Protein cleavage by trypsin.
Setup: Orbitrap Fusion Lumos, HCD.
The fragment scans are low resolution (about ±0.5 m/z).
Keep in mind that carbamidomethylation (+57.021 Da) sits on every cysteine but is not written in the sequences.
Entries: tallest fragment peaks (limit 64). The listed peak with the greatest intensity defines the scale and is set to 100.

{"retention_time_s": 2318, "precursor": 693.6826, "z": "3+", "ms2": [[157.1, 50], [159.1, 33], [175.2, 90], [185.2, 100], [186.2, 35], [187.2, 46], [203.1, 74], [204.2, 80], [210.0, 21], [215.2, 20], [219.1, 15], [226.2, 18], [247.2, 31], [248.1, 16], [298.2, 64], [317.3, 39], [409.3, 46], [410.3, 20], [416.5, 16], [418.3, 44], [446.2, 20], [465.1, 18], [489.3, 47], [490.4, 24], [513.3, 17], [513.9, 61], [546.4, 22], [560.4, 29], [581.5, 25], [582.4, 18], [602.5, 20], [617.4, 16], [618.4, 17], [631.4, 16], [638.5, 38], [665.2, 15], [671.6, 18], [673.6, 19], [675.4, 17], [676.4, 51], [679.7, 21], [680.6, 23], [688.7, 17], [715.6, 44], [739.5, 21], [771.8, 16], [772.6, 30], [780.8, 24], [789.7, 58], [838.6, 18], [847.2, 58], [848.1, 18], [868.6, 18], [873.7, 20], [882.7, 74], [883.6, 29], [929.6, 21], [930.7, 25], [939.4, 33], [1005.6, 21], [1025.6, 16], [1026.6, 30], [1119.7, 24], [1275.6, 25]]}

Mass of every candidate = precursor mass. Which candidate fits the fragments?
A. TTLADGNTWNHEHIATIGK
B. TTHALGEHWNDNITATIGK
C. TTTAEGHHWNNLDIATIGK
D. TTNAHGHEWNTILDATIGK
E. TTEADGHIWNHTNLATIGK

Candidate A: TTLADGNTWNHEHIATIGK. Ion matches (b and y): 18 for A, 13 for B, 10 for C, 11 for D and 13 for E.

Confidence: high
Fragment matches:
ion	m/z
b2-H2O	185.2
a2	175.2
y2	204.2
y16²⁺	882.7
b2	203.1
b3-H2O	298.2
y15²⁺	847.2
y14²⁺	789.7
y5	489.3
y2-NH3	187.2
y4	418.3
y3	317.3
immonium W	159.1
y17²⁺	939.4
y10²⁺	560.4
y10	1119.7
b17-H2O²⁺	929.6
y9	1005.6
y7	739.5
y6	602.5
y8	868.6